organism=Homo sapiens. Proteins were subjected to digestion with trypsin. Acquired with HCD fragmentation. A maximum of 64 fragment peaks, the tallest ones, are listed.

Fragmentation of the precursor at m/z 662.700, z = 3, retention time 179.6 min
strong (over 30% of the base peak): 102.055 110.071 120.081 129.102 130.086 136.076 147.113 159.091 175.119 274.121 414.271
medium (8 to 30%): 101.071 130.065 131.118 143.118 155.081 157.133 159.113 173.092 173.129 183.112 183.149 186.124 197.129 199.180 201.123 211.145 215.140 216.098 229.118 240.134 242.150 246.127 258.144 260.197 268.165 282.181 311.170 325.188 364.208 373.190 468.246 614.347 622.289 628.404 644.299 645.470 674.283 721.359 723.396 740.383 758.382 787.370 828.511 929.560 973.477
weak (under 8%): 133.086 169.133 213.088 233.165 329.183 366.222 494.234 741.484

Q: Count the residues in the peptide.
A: Number of residues: 19.

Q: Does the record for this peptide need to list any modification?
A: Yes, specifically carbamidomethylation on C2.

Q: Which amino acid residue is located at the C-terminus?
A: K, that is, lysine.

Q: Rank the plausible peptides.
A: LC(cam)VVATNVAETSLTIPGIK
Conf.: 99%

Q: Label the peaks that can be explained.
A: [(102.055, "imm E"), (129.102, "y1-H2O+"), (130.086, "y1-NH3+"), (147.113, "y1+"), (159.113, "y3++"), (246.127, "a2+"), (260.197, "y2+"), (268.165, "IPG internal"), (274.121, "b2+"), (373.190, "b3+"), (414.271, "y4+"), (628.404, "y6+"), (740.383, "b7-H2O+"), (741.484, "y7+"), (758.382, "b7+"), (828.511, "y8+"), (929.560, "y9+")]

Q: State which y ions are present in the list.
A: y1, y2, y3, y4, y6, y7, y8 and y9.

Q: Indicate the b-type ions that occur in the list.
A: b2, b3 and b7.